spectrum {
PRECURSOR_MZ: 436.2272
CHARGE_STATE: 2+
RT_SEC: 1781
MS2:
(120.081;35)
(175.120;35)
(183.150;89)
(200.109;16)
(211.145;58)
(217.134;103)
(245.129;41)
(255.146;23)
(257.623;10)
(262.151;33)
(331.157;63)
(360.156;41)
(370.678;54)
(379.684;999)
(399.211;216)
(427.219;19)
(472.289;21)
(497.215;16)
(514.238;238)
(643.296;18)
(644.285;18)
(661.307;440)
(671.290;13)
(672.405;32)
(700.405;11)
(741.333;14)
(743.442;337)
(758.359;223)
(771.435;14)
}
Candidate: LPFDHSR
How sure: 99%
Could also be: none
Modifications: none
Calculated mass: 870.4348 Da
Precursor mass error: +5.8 ppm
Matched intensity: 86%
Cleavages seen: 6 of 6
Order taken from the database: none
Assigned peaks: 379.68 [y(6)^2+], 661.31 [y(5)], 514.24 [y(4)], 758.36 [y(6)], 399.21 [y(3)], 217.13 [internal PF-28], 183.15 [a(2)], 331.16 [y(5)^2+], 211.15 [b(2)], 370.68 [y(6)-18^2+], 245.13 [internal PF], 360.16 [internal PFD], 175.12 [y(1)], 120.08 [immonium F], 262.15 [y(2)], 427.22 [prec-18^2+], 644.29 [y(5)-17], 643.30 [y(5)-18], 497.22 [y(4)-17], 741.33 [y(6)-17], 257.62 [y(4)^2+]

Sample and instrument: Taxonomy: Homo sapiens. For these spectra the fragmentation method was HCD.